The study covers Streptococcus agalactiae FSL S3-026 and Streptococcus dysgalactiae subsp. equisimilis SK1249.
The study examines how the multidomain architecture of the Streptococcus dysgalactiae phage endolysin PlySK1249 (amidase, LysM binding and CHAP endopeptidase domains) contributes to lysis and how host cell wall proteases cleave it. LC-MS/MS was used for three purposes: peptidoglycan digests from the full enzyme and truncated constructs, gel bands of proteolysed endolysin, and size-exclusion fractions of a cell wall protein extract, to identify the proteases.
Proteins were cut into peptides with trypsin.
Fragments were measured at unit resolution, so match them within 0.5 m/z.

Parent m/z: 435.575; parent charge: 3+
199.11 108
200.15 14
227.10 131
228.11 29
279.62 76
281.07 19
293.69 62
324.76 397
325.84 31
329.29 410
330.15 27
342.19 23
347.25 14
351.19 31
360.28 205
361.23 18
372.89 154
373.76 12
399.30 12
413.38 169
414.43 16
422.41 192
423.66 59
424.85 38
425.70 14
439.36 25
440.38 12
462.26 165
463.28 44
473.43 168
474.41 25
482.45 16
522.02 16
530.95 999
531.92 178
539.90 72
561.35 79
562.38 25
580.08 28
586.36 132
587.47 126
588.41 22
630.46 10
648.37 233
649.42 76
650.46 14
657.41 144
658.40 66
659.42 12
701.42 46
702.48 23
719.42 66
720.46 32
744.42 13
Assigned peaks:
m/z 199.11: a(2)
m/z 227.10: b(2)
m/z 324.76: y(6)^2
m/z 329.29: b(6)^2
m/z 342.19: b(3)
m/z 360.28: y(7)^2
m/z 372.89: b(7)^2
m/z 413.38: b(8)-H2O^2
m/z 422.41: b(8)^2
m/z 439.36: b(4)
m/z 462.26: y(4)
m/z 463.28: y(4) iso1
m/z 473.43: y(9)-H2O^2
m/z 530.95: y(10)-H2O^2
m/z 539.90: y(10)^2
m/z 561.35: y(5)
m/z 562.38: y(5) iso1
m/z 586.36: b(5)
m/z 648.37: y(6)
m/z 649.42: y(6) iso1
m/z 657.41: b(6)
m/z 658.40: b(6) iso1
m/z 701.42: y(7)-H2O
m/z 702.48: y(7)-H2O iso1
m/z 719.42: y(7)
m/z 720.46: y(7) iso1
m/z 744.42: b(7)
Sequence: ILDPFASVDSIK 99%
PTMs: none
Formula: C60H97N13O19
Calculated monoisotopic mass: 1303.7024 Da
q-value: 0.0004
Order not fixed by the main ion series: D9-K12